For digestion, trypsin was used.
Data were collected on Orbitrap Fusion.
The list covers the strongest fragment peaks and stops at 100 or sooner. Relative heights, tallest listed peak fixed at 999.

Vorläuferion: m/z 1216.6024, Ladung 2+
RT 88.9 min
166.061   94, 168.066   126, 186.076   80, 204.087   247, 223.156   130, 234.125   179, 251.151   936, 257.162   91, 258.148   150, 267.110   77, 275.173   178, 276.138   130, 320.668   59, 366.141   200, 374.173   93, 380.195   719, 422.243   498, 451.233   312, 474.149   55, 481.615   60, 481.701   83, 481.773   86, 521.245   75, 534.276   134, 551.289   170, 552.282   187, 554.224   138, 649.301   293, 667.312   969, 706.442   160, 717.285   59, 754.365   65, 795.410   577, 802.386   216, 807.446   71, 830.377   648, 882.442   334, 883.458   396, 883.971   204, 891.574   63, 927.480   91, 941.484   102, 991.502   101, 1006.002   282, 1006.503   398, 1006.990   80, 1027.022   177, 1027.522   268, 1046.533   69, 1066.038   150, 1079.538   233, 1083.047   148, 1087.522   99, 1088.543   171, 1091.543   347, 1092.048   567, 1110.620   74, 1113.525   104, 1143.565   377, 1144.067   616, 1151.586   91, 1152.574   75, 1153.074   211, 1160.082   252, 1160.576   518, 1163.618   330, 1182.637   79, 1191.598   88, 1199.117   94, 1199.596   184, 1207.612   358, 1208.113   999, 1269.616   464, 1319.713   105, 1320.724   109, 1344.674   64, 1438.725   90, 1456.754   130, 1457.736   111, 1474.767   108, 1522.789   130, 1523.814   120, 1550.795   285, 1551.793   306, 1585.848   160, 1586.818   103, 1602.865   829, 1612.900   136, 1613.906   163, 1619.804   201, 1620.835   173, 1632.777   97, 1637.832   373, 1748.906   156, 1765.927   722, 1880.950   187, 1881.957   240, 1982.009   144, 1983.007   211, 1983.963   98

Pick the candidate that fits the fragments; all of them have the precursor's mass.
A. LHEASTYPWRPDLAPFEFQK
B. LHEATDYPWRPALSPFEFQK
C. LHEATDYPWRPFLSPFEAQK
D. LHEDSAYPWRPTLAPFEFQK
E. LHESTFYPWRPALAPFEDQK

Answer: B

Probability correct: 99%
Labelled peaks: 275.173: y2, 422.243: y3, 551.289: y4, 795.410: y6, 882.442: y7, 1163.618: y10, 1319.713: y11, 1602.865: y13, 1765.927: y14, 883.458: y14++, 1880.950: y15, 1982.009: y16, 991.502: y16++, 1027.022: y17++, 1091.543: y18++, 1160.082: y19++, 251.151: b2, 380.195: b3, 451.233: b4, 552.282: b5, 667.312: b6, 830.377: b7, 1113.525: b9, 1269.616: b10, 1550.795: b13, 1637.832: b14, 1881.957: b16, 941.484: b16++, 1006.002: b17++, 1079.538: b18++, 1143.565: b19++, 257.162: y2-H2O, 258.148: y2-NH3, 1585.848: y13-NH3, 1748.906: y14-NH3, 1083.047: y18-NH3++, 1151.586: y19-NH3++, 534.276: b5-H2O, 649.301: b6-H2O, 1619.804: b14-H2O, 223.156: a2, 802.386: a7, 1522.789: a13, 1207.612: precursor-H2O++, 1208.113: precursor-NH3++, 267.110: int HE, 276.138: int FQ, 374.173: int PFE, 521.245: int PFEF, 883.971: y14++ isotope, 1006.503: b17++ isotope, 1006.990: b17++ 2nd isotope, 1027.522: y17++ isotope, 1092.048: y18++ isotope, 1144.067: b19++ isotope, 1160.576: y19++ isotope, 1320.724: y11 isotope, 1523.814: a13 isotope, 1551.793: b13 isotope, 1983.007: y16 isotope